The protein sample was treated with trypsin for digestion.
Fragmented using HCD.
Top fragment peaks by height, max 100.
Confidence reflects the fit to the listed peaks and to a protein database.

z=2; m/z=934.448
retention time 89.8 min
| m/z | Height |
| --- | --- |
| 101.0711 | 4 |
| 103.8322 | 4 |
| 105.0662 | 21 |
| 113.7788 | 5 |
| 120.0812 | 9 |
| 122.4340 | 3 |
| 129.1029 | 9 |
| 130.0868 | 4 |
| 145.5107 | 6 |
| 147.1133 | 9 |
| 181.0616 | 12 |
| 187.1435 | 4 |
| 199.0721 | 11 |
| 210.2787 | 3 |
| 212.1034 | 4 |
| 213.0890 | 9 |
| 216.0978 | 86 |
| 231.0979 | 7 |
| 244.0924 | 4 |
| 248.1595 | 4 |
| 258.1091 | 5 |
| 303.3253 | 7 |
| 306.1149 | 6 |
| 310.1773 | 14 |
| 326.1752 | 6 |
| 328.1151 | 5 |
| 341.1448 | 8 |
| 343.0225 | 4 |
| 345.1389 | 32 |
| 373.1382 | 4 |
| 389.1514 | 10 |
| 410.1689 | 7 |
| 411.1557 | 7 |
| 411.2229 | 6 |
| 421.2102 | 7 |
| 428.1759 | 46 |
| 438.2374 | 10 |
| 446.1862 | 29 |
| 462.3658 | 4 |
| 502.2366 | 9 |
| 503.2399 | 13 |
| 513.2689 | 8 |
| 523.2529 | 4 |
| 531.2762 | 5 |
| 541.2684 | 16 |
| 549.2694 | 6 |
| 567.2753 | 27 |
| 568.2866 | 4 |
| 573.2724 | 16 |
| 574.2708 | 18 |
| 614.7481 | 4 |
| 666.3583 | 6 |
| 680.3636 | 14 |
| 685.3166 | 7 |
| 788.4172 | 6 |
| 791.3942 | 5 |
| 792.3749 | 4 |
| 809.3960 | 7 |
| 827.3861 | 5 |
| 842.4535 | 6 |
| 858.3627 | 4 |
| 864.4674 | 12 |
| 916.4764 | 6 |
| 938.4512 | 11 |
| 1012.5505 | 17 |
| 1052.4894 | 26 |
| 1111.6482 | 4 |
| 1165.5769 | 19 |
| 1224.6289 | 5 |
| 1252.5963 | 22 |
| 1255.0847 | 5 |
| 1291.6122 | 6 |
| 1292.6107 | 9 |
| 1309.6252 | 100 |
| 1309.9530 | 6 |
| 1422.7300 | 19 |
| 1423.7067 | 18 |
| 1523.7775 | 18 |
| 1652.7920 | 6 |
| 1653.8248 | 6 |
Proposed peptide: SQETIGSLNEEIEQYK, almost certain
Modifications: none | Chemical formula: C79H126N20O32 | Theoretical neutral mass: 1866.8847 Da | Backbone bonds with an ion: 14 of 15 | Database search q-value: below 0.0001 | Measured neutral mass: 1866.881 Da
Annotated peaks: 1309.6252 is y11, 216.0978 is b2, 428.1759 is b4-H2O, 345.1389 is b3, 446.1862 is b4, 567.2753 is y4, 1052.4894 is y8, 1252.5963 is y10, 1165.5769 is y9, 1422.7300 is y12, 1523.7775 is y13, 541.2684 is b5-H2O, 680.3636 is y5, 310.1773 is y2, 199.0721 is b2-NH3, 938.4512 is y7, 438.2374 is y3, 129.1029 is y1-H2O, 147.1133 is y1, 213.0890 is ET-H2O internal, 1292.6107 is y11-NH3, 685.3166 is b7-H2O, 231.0979 is ET internal, 421.2102 is y3-NH3, 809.3960 is y6, 549.2694 is y4-H2O, 1291.6122 is y11-H2O, 1652.7920 is y14, 258.1091 is QE internal, 328.1151 is b3-NH3, 791.3942 is y6-H2O, 373.1382 is NEE internal, 792.3749 is y6-NH3, 101.0711 is Imm-Q, 130.0868 is y1-NH3, 244.0924 is NE internal